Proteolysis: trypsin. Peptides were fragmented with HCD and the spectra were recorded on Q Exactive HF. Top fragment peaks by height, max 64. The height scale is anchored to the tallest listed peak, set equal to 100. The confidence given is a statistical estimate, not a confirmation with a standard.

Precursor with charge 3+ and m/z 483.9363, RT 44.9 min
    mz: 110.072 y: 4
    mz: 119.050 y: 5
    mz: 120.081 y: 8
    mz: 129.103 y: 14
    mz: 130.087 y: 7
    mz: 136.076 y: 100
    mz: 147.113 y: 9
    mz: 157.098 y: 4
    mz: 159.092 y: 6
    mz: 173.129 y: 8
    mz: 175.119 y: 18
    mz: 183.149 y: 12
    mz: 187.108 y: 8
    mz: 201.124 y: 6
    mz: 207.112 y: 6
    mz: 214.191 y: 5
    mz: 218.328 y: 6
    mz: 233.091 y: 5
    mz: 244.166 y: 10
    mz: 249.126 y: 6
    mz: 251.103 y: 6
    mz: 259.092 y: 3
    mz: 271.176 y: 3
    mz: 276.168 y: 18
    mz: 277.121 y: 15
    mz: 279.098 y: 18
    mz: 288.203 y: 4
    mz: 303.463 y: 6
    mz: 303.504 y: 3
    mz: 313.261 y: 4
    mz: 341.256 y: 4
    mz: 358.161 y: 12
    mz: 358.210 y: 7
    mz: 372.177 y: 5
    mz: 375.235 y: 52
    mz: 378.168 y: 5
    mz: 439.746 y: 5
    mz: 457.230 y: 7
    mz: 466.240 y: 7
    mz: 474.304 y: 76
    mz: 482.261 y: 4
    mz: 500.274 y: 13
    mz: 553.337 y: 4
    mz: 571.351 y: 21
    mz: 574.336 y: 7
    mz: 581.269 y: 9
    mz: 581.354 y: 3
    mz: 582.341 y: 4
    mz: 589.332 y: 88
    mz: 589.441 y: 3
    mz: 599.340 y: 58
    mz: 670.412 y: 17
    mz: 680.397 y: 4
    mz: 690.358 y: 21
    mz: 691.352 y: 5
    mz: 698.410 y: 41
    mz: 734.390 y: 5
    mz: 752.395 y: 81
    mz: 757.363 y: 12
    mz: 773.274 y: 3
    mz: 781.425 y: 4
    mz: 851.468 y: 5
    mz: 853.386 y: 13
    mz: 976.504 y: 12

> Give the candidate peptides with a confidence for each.
KIEEVVYDVSIR (confident, 99%)

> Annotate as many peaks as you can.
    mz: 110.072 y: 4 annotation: unassigned
    mz: 119.050 y: 5 annotation: unassigned
    mz: 120.081 y: 8 annotation: unassigned
    mz: 129.103 y: 14 annotation: unassigned
    mz: 130.087 y: 7 annotation: unassigned
    mz: 136.076 y: 100 annotation: imm(Y)
    mz: 147.113 y: 9 annotation: unassigned
    mz: 157.098 y: 4 annotation: unassigned
    mz: 159.092 y: 6 annotation: unassigned
    mz: 173.129 y: 8 annotation: internal SI-28
    mz: 175.119 y: 18 annotation: y1
    mz: 183.149 y: 12 annotation: unassigned
    mz: 187.108 y: 8 annotation: internal VS
    mz: 201.124 y: 6 annotation: internal SI
    mz: 207.112 y: 6 annotation: unassigned
    mz: 214.191 y: 5 annotation: a2
    mz: 218.328 y: 6 annotation: unassigned
    mz: 233.091 y: 5 annotation: unassigned
    mz: 244.166 y: 10 annotation: unassigned
    mz: 249.126 y: 6 annotation: unassigned
    mz: 251.103 y: 6 annotation: internal YD-28
    mz: 259.092 y: 3 annotation: internal EE
    mz: 271.176 y: 3 annotation: y2-17
    mz: 276.168 y: 18 annotation: unassigned
    mz: 277.121 y: 15 annotation: unassigned
    mz: 279.098 y: 18 annotation: internal YD
    mz: 288.203 y: 4 annotation: y2
    mz: 303.463 y: 6 annotation: unassigned
    mz: 303.504 y: 3 annotation: unassigned
    mz: 313.261 y: 4 annotation: unassigned
    mz: 341.256 y: 4 annotation: unassigned
    mz: 358.161 y: 12 annotation: internal EEV
    mz: 358.210 y: 7 annotation: y3-17
    mz: 372.177 y: 5 annotation: internal IEE
    mz: 375.235 y: 52 annotation: y3
    mz: 378.168 y: 5 annotation: internal VYD
    mz: 439.746 y: 5 annotation: unassigned
    mz: 457.230 y: 7 annotation: internal EEVV
    mz: 466.240 y: 7 annotation: unassigned
    mz: 474.304 y: 76 annotation: y4
    mz: 482.261 y: 4 annotation: b4-18
    mz: 500.274 y: 13 annotation: b4
    mz: 553.337 y: 4 annotation: unassigned
    mz: 571.351 y: 21 annotation: unassigned
    mz: 574.336 y: 7 annotation: unassigned
    mz: 581.269 y: 9 annotation: unassigned
    mz: 581.354 y: 3 annotation: unassigned
    mz: 582.341 y: 4 annotation: unassigned
    mz: 589.332 y: 88 annotation: y5
    mz: 589.441 y: 3 annotation: unassigned
    mz: 599.340 y: 58 annotation: b5
    mz: 670.412 y: 17 annotation: a6
    mz: 680.397 y: 4 annotation: b6-18
    mz: 690.358 y: 21 annotation: unassigned
    mz: 691.352 y: 5 annotation: unassigned
    mz: 698.410 y: 41 annotation: b6
    mz: 734.390 y: 5 annotation: y6-18
    mz: 752.395 y: 81 annotation: y6
    mz: 757.363 y: 12 annotation: unassigned
    mz: 773.274 y: 3 annotation: unassigned
    mz: 781.425 y: 4 annotation: unassigned
    mz: 851.468 y: 5 annotation: y7
    mz: 853.386 y: 13 annotation: unassigned
    mz: 976.504 y: 12 annotation: b8

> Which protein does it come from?
Translin (trsn, Q7JVK6), residues 205 to 216.